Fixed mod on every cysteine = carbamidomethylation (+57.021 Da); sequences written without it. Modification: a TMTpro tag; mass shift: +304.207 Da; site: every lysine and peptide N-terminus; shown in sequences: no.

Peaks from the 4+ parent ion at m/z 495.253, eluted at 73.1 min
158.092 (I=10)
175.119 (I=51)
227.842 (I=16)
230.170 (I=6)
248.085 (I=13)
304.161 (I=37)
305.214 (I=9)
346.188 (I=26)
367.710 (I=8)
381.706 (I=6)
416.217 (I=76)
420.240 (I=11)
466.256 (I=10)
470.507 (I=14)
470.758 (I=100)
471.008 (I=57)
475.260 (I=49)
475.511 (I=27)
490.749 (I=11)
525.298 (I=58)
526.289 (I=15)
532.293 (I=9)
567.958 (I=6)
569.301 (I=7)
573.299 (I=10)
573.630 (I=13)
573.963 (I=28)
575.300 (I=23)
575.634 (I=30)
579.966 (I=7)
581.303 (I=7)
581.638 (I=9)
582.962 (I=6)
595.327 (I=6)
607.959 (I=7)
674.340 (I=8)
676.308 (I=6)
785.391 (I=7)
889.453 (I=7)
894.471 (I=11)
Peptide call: DRDAS[Phospho]PSKEER
Certainty: almost certain
Modifications: phosphorylation on S5
Chemical formula: C66[13C]14H135N20[15N]4O31P
Backbone bonds with an ion: 6 of 10
Protein: Probable ATP-dependent RNA helicase DDX23 (DDX23, Q9BUQ8)
Protein's organism: Homo sapiens
Ion assignments:
y1-NH3 158.092
y1 175.119
y2 304.161
whole tag 305.214
b3(2+) 346.188
b4(2+) 381.706
b5-H3PO4(2+) 416.217
b1 420.240
p-H3PO4(4+) 470.758
p-H3PO4(4+) isotope 471.008
p-H2O(4+) 490.749
y6(2+) 525.298
y8-H3PO4(2+) 595.327
b3-NH3 674.340

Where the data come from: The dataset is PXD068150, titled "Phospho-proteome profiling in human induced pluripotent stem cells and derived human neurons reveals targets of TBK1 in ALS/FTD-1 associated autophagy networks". The sample was prepared from Homo sapiens. The sample: method: TMTpro 18-plex, Orbitrap HCD MS2. Peptides were generated by digestion with trypsin. Fragmentation: HCD.